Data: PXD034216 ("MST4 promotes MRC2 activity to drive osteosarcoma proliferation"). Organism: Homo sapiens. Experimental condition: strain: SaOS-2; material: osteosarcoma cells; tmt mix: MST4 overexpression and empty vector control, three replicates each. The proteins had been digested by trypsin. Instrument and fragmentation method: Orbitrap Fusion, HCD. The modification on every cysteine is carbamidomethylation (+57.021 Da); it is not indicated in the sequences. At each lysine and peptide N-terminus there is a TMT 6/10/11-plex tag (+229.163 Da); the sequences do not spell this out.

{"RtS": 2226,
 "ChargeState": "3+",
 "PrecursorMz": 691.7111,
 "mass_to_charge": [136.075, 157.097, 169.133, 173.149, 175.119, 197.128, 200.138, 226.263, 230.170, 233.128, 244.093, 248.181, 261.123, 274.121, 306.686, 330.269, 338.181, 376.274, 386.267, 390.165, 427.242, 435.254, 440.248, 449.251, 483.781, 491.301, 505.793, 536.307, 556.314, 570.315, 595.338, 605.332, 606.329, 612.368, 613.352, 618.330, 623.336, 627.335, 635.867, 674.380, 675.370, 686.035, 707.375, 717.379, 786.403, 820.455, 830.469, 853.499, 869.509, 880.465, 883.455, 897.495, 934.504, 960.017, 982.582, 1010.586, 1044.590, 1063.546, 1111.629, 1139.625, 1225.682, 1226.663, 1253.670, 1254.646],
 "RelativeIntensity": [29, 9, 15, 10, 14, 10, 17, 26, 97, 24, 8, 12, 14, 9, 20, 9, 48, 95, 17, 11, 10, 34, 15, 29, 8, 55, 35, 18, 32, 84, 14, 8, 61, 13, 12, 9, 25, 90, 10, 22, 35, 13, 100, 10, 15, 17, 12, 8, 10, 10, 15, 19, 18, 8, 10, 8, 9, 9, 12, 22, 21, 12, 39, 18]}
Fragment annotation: [(376.274, "y1"), (491.301, "y2"), (606.329, "y3"), (707.375, "y4"), (820.455, "y5"), (934.504, "y6"), (1063.546, "y7"), (386.267, "b1"), (612.368, "b3"), (306.686, "b3 2+"), (897.495, "b6"), (449.251, "b6 2+"), (1010.586, "b7"), (505.793, "b7 2+"), (1139.625, "b8"), (570.315, "b8 2+"), (1253.670, "b9"), (627.335, "b9 2+"), (595.338, "b3-NH3"), (880.465, "b6-NH3"), (440.248, "b6-H2O 2+"), (618.330, "b9-H2O 2+"), (675.370, "b10-NH3 2+"), (982.582, "a7"), (1111.629, "a8"), (686.035, "p-NH3 3+"), (244.093, "internal-EN"), (230.170, "intact tag")]
Peptide: RPEPSTLENITDDK (confident)
Formula: C83[13C]8H151N21[15N]2O31
Monoisotopic mass: 2072.1155 Da
Error: -2.0 ppm
Backbone bonds with an ion: 10 of 13
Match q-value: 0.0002
Protein: OTU domain-containing protein 4 (OTUD4, Q01804)
Neutral mass: 2072.111 Da
Residues whose order the peaks leave open: P2-E3, P4-T6